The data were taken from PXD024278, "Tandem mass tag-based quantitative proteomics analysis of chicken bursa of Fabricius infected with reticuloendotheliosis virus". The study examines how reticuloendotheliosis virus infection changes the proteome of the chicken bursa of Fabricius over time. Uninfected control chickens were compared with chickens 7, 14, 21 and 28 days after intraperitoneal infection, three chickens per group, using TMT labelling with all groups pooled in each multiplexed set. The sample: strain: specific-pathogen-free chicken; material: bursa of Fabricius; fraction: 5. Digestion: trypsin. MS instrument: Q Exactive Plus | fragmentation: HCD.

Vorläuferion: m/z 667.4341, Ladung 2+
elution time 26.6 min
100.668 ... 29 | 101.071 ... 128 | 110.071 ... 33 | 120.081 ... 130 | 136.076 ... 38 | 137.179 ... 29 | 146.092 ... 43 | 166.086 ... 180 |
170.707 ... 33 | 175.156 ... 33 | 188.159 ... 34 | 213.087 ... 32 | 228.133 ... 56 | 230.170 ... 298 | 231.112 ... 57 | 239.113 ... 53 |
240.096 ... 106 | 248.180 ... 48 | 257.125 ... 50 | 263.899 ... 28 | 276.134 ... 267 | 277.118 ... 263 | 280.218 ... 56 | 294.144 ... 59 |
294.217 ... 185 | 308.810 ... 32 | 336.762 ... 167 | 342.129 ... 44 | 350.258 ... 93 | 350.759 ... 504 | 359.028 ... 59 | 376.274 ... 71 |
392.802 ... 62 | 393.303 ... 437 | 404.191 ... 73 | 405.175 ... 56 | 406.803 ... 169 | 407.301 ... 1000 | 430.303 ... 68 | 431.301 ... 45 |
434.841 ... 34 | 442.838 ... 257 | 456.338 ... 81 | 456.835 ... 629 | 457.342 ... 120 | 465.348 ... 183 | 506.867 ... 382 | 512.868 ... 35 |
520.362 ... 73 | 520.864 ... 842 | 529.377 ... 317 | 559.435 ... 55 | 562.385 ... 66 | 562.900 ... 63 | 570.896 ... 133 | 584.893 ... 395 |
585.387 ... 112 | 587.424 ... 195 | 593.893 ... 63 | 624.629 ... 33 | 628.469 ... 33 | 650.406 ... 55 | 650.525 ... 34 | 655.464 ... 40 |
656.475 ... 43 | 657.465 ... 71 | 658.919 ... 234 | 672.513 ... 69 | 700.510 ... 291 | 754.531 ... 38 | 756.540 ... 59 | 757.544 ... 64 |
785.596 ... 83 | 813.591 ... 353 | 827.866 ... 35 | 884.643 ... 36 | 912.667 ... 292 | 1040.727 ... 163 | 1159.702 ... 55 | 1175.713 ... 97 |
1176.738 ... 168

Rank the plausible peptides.
(+229.16)-K(+229.16)LIVQQF
Chance of being right: 0.99
Close rivals: none

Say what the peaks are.
ion	m/z
b5^2	520.864
b4^2	456.835
b6^2	584.893
b3	813.591
intact tag	230.170
b4	912.667
b2	700.510
y2-H2O	276.134
y2-NH3	277.118
precursor-NH3^2	658.919
b1	587.424
y1	166.086
b5	1040.727
Imm-F	120.081
Imm-Q	101.071
a3	785.596
y3-H2O	404.191
a2	672.513
y2	294.144
y3-NH3	405.175
a1	559.435